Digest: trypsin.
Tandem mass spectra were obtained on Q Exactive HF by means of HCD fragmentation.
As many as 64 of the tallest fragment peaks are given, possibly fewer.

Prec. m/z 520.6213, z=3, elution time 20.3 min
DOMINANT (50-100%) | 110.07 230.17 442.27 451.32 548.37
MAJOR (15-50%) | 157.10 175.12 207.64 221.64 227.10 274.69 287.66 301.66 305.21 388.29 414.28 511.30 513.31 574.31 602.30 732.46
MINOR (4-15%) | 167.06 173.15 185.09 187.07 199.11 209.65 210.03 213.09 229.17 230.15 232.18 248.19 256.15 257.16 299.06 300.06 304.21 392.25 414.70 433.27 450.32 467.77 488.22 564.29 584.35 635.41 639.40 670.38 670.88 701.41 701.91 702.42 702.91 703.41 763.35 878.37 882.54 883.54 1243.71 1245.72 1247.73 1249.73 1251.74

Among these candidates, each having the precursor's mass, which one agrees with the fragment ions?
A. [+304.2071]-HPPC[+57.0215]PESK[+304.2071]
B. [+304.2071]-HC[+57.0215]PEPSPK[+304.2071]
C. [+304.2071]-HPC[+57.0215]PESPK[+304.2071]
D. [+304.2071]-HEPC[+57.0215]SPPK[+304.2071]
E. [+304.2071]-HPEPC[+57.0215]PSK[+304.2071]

Best fit: B

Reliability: firm
Ions assigned: y1 +K[+304.2071] (451.32), y2 +P (548.37), y2 2+ (274.69), y3 +S (635.41), y4 +P (732.46), b1 +[+304.2071]-H (442.27), b1 2+ (221.64), b2 +C[+57.0215] (602.30), b2 2+ (301.66), b4 2+ +PE (414.70), a1 (414.28), a2 (574.31), internal PS-CO (157.10), internal PS (185.09), internal PE-CO (199.11), internal PE (227.10), imm H (110.07), tag ion (305.21)